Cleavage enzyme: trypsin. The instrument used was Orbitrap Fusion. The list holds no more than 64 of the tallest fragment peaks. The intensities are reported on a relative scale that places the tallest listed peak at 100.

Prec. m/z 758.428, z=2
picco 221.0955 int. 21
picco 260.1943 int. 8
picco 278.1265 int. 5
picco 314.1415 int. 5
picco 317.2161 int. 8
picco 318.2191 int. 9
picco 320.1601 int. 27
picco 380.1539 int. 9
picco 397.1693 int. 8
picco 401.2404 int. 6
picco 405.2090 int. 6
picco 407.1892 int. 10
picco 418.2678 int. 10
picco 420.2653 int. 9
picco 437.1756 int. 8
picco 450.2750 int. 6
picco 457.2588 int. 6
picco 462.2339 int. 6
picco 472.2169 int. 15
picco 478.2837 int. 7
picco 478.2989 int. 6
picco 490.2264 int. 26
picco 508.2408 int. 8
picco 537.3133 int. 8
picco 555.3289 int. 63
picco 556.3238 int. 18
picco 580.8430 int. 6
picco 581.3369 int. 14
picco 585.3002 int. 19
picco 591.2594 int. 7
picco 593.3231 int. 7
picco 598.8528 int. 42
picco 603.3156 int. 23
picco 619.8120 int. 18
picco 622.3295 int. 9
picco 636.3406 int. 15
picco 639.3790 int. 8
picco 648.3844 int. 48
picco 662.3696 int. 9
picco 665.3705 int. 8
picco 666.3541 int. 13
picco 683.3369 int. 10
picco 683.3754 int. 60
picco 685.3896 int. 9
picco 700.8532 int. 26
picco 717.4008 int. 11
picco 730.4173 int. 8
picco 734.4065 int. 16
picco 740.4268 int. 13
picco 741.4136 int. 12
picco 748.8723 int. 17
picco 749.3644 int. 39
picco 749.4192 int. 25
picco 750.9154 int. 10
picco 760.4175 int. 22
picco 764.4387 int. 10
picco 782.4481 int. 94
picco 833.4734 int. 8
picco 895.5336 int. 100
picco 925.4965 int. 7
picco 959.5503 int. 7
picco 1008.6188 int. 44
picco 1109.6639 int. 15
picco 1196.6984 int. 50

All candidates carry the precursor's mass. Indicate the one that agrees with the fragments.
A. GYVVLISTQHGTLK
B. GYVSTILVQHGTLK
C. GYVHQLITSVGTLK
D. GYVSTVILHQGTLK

GYVSTILVQHGTLK (B). Match counts for b and y ions: 11 for A, 18 for B, 8 for C and 15 for D.

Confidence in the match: 99%
Ions assigned:
  221.10 b2
  260.19 y2
  320.16 b3
  401.24 y4-NH3
  407.19 b4
  418.27 y4
  490.23 b5-H2O
  508.24 b5
  537.31 y5-H2O
  555.33 y5
  598.85 y11 2+
  603.32 b6-H2O
  639.38 y12-H2O 2+
  648.38 y12 2+
  665.37 y6-H2O
  666.35 y6-NH3
  683.38 y6
  685.39 b13 2+
  734.41 b7
  749.42 parent-H2O 2+
  764.44 y7-H2O
  782.45 y7
  833.47 b8
  895.53 y8
  1008.62 y9
  1109.66 y10
  1196.70 y11